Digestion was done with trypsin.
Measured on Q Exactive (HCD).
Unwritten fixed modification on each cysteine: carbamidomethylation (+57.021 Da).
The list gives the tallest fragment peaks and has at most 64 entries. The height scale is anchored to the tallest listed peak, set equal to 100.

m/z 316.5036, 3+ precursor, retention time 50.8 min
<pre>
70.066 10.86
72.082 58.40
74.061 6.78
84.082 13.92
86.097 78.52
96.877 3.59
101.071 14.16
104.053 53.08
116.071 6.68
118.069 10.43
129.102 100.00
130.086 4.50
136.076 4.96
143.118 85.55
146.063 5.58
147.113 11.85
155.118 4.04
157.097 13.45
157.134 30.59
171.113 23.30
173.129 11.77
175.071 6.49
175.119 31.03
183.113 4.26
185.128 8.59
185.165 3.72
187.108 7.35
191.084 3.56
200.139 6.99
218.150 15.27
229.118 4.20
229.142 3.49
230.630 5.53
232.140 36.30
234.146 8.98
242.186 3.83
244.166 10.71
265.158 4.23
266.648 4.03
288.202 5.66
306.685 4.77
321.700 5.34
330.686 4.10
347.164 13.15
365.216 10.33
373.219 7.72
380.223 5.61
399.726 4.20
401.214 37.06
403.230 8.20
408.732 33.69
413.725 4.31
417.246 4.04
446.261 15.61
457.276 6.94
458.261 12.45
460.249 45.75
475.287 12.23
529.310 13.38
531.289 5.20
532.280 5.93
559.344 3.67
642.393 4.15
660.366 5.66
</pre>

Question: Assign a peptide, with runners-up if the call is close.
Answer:
1. MSSLKPER	0.99

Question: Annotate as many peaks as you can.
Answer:
imm. L/I: 86.097
imm. M: 104.053
y(3): 401.214
y(7)²⁺: 408.732
y(1): 175.119
imm. K-NH3: 84.082
y(4): 529.310
imm. P: 70.066
y(6)²⁺: 365.216
y(5)²⁺: 321.700
y(4)²⁺: 265.158
y(7)-H2O²⁺: 399.726
y(5): 642.393
a(2): 191.084

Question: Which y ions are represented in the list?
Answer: y1, y3, y4, y5, y6 and y7.

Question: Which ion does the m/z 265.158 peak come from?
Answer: Peak at m/z 265.158, assigned y(4)²⁺: the last 4 residues (KPER), charge 2+.

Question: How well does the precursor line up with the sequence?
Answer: Error -1.7 ppm vs. calculated m/z 316.5041.

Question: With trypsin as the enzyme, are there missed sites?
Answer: None.